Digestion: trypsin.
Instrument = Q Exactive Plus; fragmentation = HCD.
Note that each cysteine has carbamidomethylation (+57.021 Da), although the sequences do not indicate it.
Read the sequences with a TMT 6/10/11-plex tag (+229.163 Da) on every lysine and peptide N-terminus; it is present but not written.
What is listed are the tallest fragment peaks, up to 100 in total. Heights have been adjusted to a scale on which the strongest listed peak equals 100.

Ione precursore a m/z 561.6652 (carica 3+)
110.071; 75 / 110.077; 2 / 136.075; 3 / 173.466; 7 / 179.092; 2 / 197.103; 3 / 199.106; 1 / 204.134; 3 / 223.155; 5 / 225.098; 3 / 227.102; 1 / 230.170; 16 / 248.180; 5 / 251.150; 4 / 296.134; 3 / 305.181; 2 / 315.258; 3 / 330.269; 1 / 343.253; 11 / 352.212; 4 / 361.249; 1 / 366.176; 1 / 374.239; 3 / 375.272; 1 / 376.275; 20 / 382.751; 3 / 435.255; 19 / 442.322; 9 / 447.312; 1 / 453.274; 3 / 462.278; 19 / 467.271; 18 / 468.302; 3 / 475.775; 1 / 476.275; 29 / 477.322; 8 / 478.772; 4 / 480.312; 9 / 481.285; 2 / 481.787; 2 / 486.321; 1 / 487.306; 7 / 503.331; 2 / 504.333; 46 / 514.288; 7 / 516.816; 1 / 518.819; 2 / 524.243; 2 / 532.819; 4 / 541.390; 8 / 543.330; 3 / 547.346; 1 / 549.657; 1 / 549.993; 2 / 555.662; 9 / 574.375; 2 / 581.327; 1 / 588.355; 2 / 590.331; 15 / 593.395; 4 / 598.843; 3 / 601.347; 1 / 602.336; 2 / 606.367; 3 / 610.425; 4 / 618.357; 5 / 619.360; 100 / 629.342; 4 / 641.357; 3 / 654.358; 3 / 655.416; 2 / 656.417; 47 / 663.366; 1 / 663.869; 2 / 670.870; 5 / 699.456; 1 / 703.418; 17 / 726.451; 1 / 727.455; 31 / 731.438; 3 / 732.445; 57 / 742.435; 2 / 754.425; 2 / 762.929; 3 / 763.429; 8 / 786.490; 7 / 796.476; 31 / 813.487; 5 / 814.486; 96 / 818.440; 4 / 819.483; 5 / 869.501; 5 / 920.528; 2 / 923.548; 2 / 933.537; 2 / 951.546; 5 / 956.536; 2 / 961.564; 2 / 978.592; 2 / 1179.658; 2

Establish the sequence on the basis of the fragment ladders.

The precursor at m/z 561.6652 with charge 3+ has a neutral mass of 1681.974 Da.

y ladder, read from the C-terminal end, beginning with water plus a proton (19.018):
y1 376.275: +357.257 = K(+229.16)
y2 504.333: +128.058 = Q
y3 619.360: +115.027 = D
y4 732.445: +113.085 = L/I
y5 869.501: +137.056 = H
y6 956.536: +87.035 = S
Step from the last y ion to MH+: 726.45 = residues not identified by this step

For the b series, read from the N-terminus and start from a proton (1.007):
b1 343.253: +342.246 = L/I with the terminal +229.16
b2 442.322: +99.069 = V
b3 541.390: +99.068 = V
b4 656.417: +115.027 = D
b5 727.455: +71.038 = A
b6 814.486: +87.031 = S
b7 951.546: +137.060 = H
b9 1179.658: +228.112 = a gap (could be D + L/I, or E + V, or M + P, in either order)
The gap from the last b ion to the whole peptide (MH+, less water) is 485.31, which corresponds to a gap (could be K(+229.16) + Q, in either order)

Calculated mass 1681.977 Da; matched peptide IVVDASHIDQK. These steps cannot tell L from I.

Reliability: very high, 99%
Identified fragments: 376.275 -> y1 | 504.333 -> y2 | 619.360 -> y3 | 732.445 -> y4 | 869.501 -> y5 | 435.255 -> y5++ | 956.536 -> y6 | 478.772 -> y6++ | 514.288 -> y7++ | 670.870 -> y10++ | 343.253 -> b1 | 442.322 -> b2 | 541.390 -> b3 | 656.417 -> b4 | 727.455 -> b5 | 814.486 -> b6 | 951.546 -> b7 | 476.275 -> b7++ | 532.819 -> b8++ | 1179.658 -> b9 | 590.331 -> b9++ | 654.358 -> b10++ | 486.321 -> y2-H2O | 487.306 -> y2-NH3 | 601.347 -> y3-H2O | 602.336 -> y3-NH3 | 796.476 -> b6-H2O | 933.537 -> b7-H2O | 467.271 -> b7-H2O++ | 581.327 -> b9-H2O++ | 315.258 -> a1 | 699.456 -> a5 | 786.490 -> a6 | 923.548 -> a7 | 555.662 -> precursor-H2O+++ | 197.103 -> int(SH-CO) | 223.155 -> int(HI-CO) | 225.098 -> int(SH) | 251.150 -> int(HI) | 296.134 -> int(ASH) | 366.176 -> int(HID) | 110.071 -> imm H | 230.170 -> whole tag